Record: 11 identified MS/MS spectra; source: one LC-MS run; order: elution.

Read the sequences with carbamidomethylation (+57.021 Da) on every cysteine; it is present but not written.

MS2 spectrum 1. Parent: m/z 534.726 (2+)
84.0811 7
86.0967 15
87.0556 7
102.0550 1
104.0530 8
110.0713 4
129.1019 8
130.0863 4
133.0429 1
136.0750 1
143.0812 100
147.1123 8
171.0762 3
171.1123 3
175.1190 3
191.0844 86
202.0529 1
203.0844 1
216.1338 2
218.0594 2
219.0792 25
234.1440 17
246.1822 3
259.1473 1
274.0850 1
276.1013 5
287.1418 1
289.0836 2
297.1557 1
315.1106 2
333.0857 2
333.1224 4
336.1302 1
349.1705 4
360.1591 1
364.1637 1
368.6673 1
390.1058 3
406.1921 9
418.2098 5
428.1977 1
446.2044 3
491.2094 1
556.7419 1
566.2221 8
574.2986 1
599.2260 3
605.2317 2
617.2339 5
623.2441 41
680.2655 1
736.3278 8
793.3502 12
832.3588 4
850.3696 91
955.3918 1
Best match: SMGGLGCGDSK (confident)
Mods: only the fixed ones | Calculated monoisotopic mass: 1067.4376 Da | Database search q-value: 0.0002 | Order taken from the database: none
Ions assigned:
147.1123: y1+
234.1440: y2+
349.1705: y3+
406.1921: y4+
566.2221: y5+
623.2441: y6+
736.3278: y7+
368.6673: y7++
793.3502: y8+
850.3696: y9+
491.2094: y10++
219.0792: b2+
276.1013: b3+
333.1224: b4+
446.2044: b5+
129.1019: y1-H2O+
130.0863: y1-NH3+
216.1338: y2-H2O+
605.2317: y6-H2O+
832.3588: y9-H2O+
315.1106: b4-H2O+
428.1977: b5-H2O+
191.0844: a2+
418.2098: a5+
171.1123: internal GL
218.0594: internal GC
333.0857: internal CGD
390.1058: internal GCGD
84.0811: immonium K-NH3
86.0967: immonium L/I
104.0530: immonium M
133.0429: immonium C(cam)

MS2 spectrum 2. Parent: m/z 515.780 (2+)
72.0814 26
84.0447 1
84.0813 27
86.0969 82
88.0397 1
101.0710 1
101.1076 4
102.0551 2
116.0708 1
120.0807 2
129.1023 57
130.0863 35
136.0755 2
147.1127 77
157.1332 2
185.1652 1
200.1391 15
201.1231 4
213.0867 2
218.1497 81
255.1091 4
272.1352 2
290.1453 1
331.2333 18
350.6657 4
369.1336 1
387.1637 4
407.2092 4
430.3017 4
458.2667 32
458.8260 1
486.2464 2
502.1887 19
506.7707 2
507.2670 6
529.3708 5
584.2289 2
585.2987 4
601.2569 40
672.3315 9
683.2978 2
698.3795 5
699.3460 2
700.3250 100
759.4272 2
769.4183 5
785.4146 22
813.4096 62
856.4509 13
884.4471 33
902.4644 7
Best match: DRDDVVIAK (confident)
Mods: none | Calculated monoisotopic mass: 1029.5455 Da | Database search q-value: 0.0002 | Order taken from the database: none
Ions assigned:
147.1127: y1+
218.1497: y2+
331.2333: y3+
430.3017: y4+
529.3708: y5+
759.4272: y7+
458.2667: y8++
272.1352: b2+
387.1637: b3+
502.1887: b4+
601.2569: b5+
700.3250: b6+
350.6657: b6++
813.4096: b7+
407.2092: b7++
884.4471: b8+
129.1023: y1-H2O+
130.0863: y1-NH3+
200.1391: y2-H2O+
201.1231: y2-NH3+
255.1091: b2-NH3+
584.2289: b5-NH3+
683.2978: b6-NH3+
88.0397: a1+
672.3315: a6+
785.4146: a7+
856.4509: a8+
506.7707: precursor-H2O++
507.2670: precursor-NH3++
72.0814: immonium V
84.0813: immonium K-NH3
86.0969: immonium L/I
101.1076: immonium K

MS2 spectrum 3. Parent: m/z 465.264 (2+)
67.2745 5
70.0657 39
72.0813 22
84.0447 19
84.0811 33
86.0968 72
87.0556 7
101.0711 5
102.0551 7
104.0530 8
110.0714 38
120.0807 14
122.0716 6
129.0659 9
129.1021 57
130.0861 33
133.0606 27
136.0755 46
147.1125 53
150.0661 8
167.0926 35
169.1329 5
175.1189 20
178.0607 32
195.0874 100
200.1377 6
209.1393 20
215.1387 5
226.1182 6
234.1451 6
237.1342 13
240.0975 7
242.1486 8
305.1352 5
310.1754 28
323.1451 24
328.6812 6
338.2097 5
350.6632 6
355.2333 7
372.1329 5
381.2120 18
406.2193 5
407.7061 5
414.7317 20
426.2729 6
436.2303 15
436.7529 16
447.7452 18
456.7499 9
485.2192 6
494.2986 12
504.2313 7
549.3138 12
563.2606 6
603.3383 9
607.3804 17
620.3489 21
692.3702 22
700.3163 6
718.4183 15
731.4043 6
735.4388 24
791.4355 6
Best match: GHQLLAYK (confident)
Mods: none | Calculated monoisotopic mass: 928.5131 Da | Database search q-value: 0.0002 | Order taken from the database: none
Ions assigned:
147.1125: y1+
310.1754: y2+
381.2120: y3+
494.2986: y4+
607.3804: y5+
735.4388: y6+
436.7529: y7++
195.0874: b2+
323.1451: b3+
436.2303: b4+
549.3138: b5+
620.3489: b6+
129.1021: y1-H2O+
130.0861: y1-NH3+
718.4183: y6-NH3+
305.1352: b3-H2O+
167.0926: a2+
456.7499: precursor-NH3++
242.1486: internal QL
355.2333: internal QLL
426.2729: internal QLLA
84.0447: immonium Q-NH3
84.0811: immonium K-NH3
86.0968: immonium L/I
101.0711: immonium Q
110.0714: immonium H
136.0755: immonium Y

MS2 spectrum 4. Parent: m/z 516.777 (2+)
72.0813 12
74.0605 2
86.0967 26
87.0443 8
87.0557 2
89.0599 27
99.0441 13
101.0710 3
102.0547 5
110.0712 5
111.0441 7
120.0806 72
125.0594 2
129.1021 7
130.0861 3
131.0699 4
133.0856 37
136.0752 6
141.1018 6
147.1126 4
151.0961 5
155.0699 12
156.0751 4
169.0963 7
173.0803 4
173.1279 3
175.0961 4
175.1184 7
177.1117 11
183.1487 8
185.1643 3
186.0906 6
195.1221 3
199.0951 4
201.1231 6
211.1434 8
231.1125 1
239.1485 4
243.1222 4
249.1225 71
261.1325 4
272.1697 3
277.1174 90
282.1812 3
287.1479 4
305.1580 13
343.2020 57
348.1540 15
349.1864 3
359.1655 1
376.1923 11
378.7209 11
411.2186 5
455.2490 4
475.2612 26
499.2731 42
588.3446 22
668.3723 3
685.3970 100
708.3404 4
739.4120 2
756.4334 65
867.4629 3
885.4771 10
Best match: FEAPLVNSR (confident)
Mods: none | Calculated monoisotopic mass: 1031.5400 Da | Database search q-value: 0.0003 | Order taken from the database: N7-S8
Ions assigned:
175.1184: y1+
376.1923: y3+
475.2612: y4+
588.3446: y5+
685.3970: y6+
343.2020: y6++
756.4334: y7+
378.7209: y7++
885.4771: y8+
277.1174: b2+
348.1540: b3+
359.1655: y3-NH3+
668.3723: y6-NH3+
739.4120: y7-NH3+
867.4629: y8-H2O+
249.1225: a2+
141.1018: internal AP-CO
169.0963: internal AP
183.1487: internal PL-CO
211.1434: internal PL
282.1812: internal APL
72.0813: immonium V
86.0967: immonium L/I
87.0557: immonium N
102.0547: immonium E
120.0806: immonium F

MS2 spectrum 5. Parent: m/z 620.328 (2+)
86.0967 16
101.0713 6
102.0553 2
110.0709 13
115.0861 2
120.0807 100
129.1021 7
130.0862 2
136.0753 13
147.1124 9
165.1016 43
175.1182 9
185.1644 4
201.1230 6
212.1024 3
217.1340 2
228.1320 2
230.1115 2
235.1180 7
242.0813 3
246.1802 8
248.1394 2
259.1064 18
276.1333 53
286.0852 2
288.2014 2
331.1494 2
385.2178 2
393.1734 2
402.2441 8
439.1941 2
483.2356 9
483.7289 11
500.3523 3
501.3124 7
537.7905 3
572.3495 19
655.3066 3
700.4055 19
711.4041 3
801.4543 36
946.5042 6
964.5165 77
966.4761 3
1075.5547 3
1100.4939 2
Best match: FQYTQAVNIR (confident)
Mods: none | Calculated monoisotopic mass: 1238.6408 Da | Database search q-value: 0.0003 | Order taken from the database: F1-Q2
Ions assigned:
175.1182: y1+
288.2014: y2+
402.2441: y3+
501.3124: y4+
572.3495: y5+
700.4055: y6+
801.4543: y7+
964.5165: y8+
276.1333: b2+
439.1941: b3+
385.2178: y3-NH3+
946.5042: y8-H2O+
1075.5547: y9-NH3+
537.7905: y9-H2O++
259.1064: b2-NH3+
248.1394: a2+
212.1024: internal TQ-H2O
228.1320: internal NI
230.1115: internal TQ
393.1734: internal QYT
86.0967: immonium L/I
101.0713: immonium Q
120.0807: immonium F
136.0753: immonium Y

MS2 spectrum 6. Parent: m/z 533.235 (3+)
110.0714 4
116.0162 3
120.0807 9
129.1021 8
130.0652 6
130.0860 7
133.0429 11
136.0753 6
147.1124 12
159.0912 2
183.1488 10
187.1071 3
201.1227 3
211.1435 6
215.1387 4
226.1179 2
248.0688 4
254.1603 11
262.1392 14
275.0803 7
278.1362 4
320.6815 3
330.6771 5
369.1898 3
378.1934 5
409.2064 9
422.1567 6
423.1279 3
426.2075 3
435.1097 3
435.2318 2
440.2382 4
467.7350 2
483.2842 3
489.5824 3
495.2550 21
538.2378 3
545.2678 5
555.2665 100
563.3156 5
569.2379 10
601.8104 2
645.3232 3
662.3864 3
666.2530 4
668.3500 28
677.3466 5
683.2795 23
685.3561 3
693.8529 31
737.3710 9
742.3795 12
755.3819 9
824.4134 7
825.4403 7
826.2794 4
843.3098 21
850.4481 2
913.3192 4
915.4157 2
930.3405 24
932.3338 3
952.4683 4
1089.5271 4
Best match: RPWDISCNCFDK (confident)
Mods: only the fixed ones | Calculated monoisotopic mass: 1596.6813 Da | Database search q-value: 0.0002 | Order taken from the database: R1-P2
Ions assigned:
147.1124: y1+
262.1392: y2+
409.2064: y3+
569.2379: y4+
683.2795: y5+
843.3098: y6+
422.1567: y6++
930.3405: y7+
254.1603: b2+
440.2382: b3+
555.2665: b4+
278.1362: b4++
668.3500: b5+
755.3819: b6+
378.1934: b6++
915.4157: b7+
129.1021: y1-H2O+
130.0860: y1-NH3+
666.2530: y5-NH3+
826.2794: y6-NH3+
913.3192: y7-NH3+
538.2378: b4-NH3+
737.3710: b6-H2O+
369.1898: b6-H2O++
201.1227: internal IS
248.0688: internal SC
275.0803: internal CN
435.1097: internal CNC
120.0807: immonium F
133.0429: immonium C(cam)
159.0912: immonium W
Likely also present: IPPSIHQFSQSLDK [z=3] - b2+ 211.1435, y6+ 677.3466, y7+ 824.4134, y8+ 952.4683, y9+ 1089.5271

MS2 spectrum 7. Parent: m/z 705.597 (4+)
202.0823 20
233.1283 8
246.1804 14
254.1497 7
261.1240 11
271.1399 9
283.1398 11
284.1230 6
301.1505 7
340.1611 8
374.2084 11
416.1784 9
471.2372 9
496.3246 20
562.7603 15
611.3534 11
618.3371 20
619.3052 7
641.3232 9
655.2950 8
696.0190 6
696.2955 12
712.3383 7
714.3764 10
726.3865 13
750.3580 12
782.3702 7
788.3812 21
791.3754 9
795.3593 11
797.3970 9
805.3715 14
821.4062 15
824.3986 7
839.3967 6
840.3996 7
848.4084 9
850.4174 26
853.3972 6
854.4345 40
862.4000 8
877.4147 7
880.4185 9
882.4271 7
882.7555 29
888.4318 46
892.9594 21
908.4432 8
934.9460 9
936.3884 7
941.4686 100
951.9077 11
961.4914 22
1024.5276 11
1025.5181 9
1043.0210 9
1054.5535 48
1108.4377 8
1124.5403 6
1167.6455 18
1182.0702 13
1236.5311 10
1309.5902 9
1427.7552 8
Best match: GVNSVDYYHGGDKPYLISGADDHLVK (confident)
Mods: none | Calculated monoisotopic mass: 2818.3562 Da | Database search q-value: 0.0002 | Order taken from the database: G1-V2, G10-K13, P14-Y15, G19-A20, H23-L24, V25-K26
Ions assigned:
246.1804: y2+
496.3246: y4+
611.3534: y5+
726.3865: y6+
854.4345: y8+
941.4686: y9+
471.2372: y9++
1054.5535: y10+
1167.6455: y11+
1427.7552: y13+
714.3764: y13++
892.9594: y17++
961.4914: y18++
641.3232: y18+++
1043.0210: y19++
1124.5403: y20++
1182.0702: y21++
788.3812: y21+++
821.4062: y22+++
850.4174: y23+++
888.4318: y24+++
271.1399: b3+
340.1611: b4-H2O+
202.0823: internal NS
233.1283: internal PY-CO
261.1240: internal PY
283.1398: internal VNS-H2O
301.1505: internal VNS
374.2084: internal PYL
416.1784: internal NSVD

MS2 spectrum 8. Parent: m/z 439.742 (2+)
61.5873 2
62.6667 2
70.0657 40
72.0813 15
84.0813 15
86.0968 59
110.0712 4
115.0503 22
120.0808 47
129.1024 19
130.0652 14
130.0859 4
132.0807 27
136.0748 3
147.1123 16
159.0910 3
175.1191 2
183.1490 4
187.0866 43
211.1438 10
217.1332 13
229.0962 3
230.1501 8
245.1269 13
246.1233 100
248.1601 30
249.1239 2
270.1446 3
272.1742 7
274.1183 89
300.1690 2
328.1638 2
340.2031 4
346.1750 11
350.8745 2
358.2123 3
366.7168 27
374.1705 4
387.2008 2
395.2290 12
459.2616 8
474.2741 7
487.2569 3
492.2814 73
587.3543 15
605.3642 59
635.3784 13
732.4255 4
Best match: SWLPFTK (confident)
Mods: none | Calculated monoisotopic mass: 877.4698 Da | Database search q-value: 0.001 | Order taken from the database: S1-W2
Ions assigned:
147.1123: y1+
248.1601: y2+
395.2290: y3+
492.2814: y4+
605.3642: y5+
274.1183: b2+
387.2008: b3+
129.1024: y1-H2O+
130.0859: y1-NH3+
230.1501: y2-H2O+
474.2741: y4-H2O+
587.3543: y5-H2O+
246.1233: a2+
183.1490: internal LP-CO
211.1438: internal LP
217.1332: internal PF-CO
245.1269: internal PF
249.1239: internal FT
272.1742: internal WL-CO
300.1690: internal WL
328.1638: internal PFT-H2O
346.1750: internal PFT
358.2123: internal LPF
459.2616: internal LPFT
70.0657: immonium P
84.0813: immonium K-NH3
86.0968: immonium L/I
120.0808: immonium F
159.0910: immonium W

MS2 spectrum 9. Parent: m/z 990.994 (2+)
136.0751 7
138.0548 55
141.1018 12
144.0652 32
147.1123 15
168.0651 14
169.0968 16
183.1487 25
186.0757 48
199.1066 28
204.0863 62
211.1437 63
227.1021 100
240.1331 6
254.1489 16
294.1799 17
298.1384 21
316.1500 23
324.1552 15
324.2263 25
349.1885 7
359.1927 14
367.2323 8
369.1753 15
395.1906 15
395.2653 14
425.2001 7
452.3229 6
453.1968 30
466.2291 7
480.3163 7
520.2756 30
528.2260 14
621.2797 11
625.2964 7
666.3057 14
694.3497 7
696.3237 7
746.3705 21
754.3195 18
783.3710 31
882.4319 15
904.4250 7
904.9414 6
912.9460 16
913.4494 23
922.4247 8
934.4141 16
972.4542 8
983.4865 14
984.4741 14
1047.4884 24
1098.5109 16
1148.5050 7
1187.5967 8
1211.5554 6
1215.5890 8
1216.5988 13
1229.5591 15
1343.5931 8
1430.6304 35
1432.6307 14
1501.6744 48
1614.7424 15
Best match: GVPLIASNMDTVGTFEMAK (confident)
Mods: none | Calculated monoisotopic mass: 1979.9696 Da | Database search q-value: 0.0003 | Order taken from the database: G1-V2, G13-T14, F15-E16, M17-A18
Ions assigned:
147.1123: y1+
349.1885: y3+
625.2964: y5+
783.3710: y7+
882.4319: y8+
983.4865: y9+
1098.5109: y10+
1229.5591: y11+
1343.5931: y12+
1430.6304: y13+
1501.6744: y14+
1614.7424: y15+
912.9460: y17++
254.1489: b3+
367.2323: b4+
480.3163: b5+
1211.5554: y11-H2O+
904.4250: y17-NH3++
452.3229: a5+
298.1384: internal DTV-H2O
316.1500: internal DTV
324.2263: internal PLI
359.1927: internal TVGT
395.2653: internal PLIA
913.4494: y17++ iso1

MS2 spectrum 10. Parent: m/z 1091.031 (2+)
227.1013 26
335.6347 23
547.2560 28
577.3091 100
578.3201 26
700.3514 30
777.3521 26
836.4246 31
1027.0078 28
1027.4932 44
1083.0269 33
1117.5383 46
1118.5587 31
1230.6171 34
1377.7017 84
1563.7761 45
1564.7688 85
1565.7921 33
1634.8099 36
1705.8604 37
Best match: AASMVSAWFLSGHTGTPFWK (probable)
Mods: none | Calculated monoisotopic mass: 2180.0513 Da | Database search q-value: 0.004 | Order taken from the database: A1-S6, S11-H13, T14-T16, P17-K20
Ions assigned:
577.3091: y4+
836.4246: y7+
1117.5383: y10+
1230.6171: y11+
1377.7017: y12+
1563.7761: y13+
1634.8099: y14+
547.2560: b6+
1564.7688: y13+ iso1

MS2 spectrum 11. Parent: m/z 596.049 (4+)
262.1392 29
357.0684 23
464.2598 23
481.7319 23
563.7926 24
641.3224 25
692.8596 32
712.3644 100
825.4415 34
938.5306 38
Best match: INHVGDWGTQFGMLIAHLEDK (probable)
Mods: none | Calculated monoisotopic mass: 2380.1634 Da | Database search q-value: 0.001 | Order taken from the database: I1-V4, G5-F11, G12-M13, H17-E19, D20-K21
Ions assigned:
262.1392: y2+
641.3224: y5+
712.3644: y6+
825.4415: y7+
938.5306: y8+
563.7926: y10++
464.2598: b4+
481.7319: b9-H2O++

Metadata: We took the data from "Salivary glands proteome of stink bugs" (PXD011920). Conditions of this sample: material: salivary glands (mature females); extract: soluble protein, trypsin digest. Enzymatic digestion was performed using trypsin. For these measurements the instrument was Q Exactive Plus.